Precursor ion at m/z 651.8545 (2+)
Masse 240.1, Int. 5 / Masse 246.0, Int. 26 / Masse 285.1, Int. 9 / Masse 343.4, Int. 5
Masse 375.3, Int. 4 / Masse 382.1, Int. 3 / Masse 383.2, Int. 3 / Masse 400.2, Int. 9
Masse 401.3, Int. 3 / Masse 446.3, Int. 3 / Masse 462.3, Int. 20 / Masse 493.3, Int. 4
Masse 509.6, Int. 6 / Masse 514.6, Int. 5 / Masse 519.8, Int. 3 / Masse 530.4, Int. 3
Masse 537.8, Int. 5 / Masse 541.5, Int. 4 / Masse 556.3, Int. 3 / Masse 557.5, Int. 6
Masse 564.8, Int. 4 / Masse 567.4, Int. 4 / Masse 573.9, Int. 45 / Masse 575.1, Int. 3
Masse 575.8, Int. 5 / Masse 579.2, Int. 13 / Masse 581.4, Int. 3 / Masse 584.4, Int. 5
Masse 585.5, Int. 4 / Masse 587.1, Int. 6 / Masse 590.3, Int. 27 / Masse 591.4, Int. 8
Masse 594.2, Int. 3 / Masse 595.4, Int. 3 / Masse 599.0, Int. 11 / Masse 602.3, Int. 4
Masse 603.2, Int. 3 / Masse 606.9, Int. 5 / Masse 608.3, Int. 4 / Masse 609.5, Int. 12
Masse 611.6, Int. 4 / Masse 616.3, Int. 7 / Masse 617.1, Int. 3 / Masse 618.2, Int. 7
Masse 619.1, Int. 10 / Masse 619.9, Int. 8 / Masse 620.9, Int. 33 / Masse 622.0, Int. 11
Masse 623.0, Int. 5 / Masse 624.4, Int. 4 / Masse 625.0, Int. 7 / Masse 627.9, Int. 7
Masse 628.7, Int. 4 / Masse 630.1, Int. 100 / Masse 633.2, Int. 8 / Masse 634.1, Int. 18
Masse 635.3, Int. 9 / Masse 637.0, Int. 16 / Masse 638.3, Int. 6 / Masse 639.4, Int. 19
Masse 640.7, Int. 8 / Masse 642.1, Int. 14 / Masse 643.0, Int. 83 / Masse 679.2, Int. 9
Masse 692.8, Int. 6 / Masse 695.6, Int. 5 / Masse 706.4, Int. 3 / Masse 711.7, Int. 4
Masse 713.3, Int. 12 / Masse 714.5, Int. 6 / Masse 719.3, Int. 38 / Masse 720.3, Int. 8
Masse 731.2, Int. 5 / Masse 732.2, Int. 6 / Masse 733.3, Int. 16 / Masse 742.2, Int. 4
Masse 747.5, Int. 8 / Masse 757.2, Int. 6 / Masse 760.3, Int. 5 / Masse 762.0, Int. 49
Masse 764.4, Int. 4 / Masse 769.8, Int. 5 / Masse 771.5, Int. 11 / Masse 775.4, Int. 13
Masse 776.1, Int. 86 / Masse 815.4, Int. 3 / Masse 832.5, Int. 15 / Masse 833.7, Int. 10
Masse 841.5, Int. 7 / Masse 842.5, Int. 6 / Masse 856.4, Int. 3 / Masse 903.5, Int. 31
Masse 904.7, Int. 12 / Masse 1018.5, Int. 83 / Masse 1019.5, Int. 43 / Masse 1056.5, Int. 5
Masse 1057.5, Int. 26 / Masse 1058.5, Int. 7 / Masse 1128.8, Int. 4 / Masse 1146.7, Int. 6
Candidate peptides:
1) (+57.02)-VKDALEKSEAR (moderate, 75%)
2) VK(+57.02)DALEKSEAR (very weak, 5%)
The peaks do not settle the modification site.
Assignments, assuming the first: y2 at 246.0; b2 at 285.1; y3 at 375.3; b3-H2O at 382.1; b3-NH3 at 383.2; b3 at 400.2; b3 iso1 at 401.3; y4 at 462.3; y10^2 at 573.9; b5 at 584.4; y5 at 590.3; y5 iso1 at 591.4; precursor-H2O^2 at 643.0; b6 at 713.3; y6 at 719.3; y6 iso1 at 720.3; y7-NH3 at 815.4; y7 at 832.5; b7 at 841.5; y8 at 903.5; y9 at 1018.5; y9 iso1 at 1019.5; b9 at 1057.5; b9 iso1 at 1058.5; y10 at 1146.7

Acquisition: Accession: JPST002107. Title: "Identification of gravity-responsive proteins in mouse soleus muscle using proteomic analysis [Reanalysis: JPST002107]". This one is from Mus musculus. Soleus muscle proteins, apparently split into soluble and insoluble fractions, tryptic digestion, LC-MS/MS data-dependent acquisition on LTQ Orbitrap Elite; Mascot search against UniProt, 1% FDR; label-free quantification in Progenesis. The protein sample was treated with trypsin for digestion. How were the spectra acquired? On LTQ Orbitrap Elite, using CID. Low-resolution MS/MS; allow 0.5 m/z on fragment masses.